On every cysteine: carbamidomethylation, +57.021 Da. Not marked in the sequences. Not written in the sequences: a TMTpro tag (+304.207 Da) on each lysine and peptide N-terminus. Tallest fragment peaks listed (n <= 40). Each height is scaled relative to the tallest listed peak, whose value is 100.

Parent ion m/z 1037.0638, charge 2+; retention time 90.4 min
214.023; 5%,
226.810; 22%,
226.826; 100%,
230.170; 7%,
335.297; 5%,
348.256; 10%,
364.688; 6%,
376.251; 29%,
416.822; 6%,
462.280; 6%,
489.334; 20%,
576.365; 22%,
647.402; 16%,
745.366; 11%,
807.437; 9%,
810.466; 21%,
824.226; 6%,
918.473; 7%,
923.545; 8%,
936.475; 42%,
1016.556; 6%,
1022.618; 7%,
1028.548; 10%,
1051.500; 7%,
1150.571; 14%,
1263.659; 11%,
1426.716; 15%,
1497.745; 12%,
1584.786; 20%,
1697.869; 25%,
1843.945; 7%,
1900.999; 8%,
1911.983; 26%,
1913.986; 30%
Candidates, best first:
  ALSAYLVDEIQEVYR, 99%
Modifications: only the fixed ones
Calculated monoisotopic mass: 2072.1115 Da
Precursor neutral mass: 2072.113 Da
Fragment annotation:
a1	348.256
b1	376.251
b2	489.334
b3	576.365
b4	647.402
y6	807.437
b5	810.466
y7-H2O	918.473
b6	923.545
y7	936.475
b7	1022.618
prec-NH3(2+)	1028.548
y8	1051.500
y9	1150.571
y10	1263.659
y11	1426.716
y12	1497.745
y13	1584.786
y14	1697.869

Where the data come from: The material is from Bdellovibrio bacteriovorus HD100. The sample: strain: HD100 and K-12 MG1655; material: cell pellet; genotype: wild type; medium: Ca/HEPES buffer. Cleavage enzyme: trypsin. These spectra were measured on Orbitrap Fusion Lumos.